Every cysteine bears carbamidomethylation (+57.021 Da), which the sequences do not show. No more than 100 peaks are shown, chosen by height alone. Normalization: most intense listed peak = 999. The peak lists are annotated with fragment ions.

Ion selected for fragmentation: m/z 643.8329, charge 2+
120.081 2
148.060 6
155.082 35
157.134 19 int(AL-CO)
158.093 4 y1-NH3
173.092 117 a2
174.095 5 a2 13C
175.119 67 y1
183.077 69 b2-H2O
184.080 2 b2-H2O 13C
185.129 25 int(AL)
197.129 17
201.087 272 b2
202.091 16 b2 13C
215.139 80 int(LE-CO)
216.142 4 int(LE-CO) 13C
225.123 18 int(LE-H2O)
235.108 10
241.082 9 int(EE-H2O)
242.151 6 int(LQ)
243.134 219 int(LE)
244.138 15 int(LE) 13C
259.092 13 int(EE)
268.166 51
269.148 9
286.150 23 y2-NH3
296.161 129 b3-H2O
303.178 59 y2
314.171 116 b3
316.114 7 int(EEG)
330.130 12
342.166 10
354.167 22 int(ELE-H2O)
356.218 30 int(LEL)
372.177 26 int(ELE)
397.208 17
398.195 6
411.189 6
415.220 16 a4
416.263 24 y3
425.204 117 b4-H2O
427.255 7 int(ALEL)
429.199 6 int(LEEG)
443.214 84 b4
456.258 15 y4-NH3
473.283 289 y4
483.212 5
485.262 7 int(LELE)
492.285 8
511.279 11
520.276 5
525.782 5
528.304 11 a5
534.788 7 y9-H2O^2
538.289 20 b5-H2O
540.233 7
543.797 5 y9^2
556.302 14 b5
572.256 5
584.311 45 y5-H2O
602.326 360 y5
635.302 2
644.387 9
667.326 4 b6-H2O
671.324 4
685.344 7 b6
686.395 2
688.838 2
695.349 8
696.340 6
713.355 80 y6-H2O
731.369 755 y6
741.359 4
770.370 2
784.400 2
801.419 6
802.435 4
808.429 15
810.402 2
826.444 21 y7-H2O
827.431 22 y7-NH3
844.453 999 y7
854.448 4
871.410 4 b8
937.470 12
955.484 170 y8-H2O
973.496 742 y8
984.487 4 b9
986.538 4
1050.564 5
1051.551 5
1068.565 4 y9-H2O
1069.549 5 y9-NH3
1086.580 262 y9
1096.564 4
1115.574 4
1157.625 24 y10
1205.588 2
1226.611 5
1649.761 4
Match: EALELEEGLQR - 0.99
Mods: none; Molecular formula: C54H91N15O21; Mass error: -0.1 ppm; Matched intensity: 94%; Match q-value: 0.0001; Neutral mass: 1285.651 Da; Residues the ladder does not order: none

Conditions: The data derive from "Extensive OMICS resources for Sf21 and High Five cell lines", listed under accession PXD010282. The study's record names Spodoptera frugiperda and Trichoplusia ni. Sample details: strain: High Five; material: cells; extract: tryptic peptides, high pH reversed-phase prefractionated; method: MaxQuant Andromeda peak list, HCD FTMS. The digesting enzyme was trypsin. Multiply charged fragments may be listed at their singly charged m/z, since the data were charge-deconvoluted.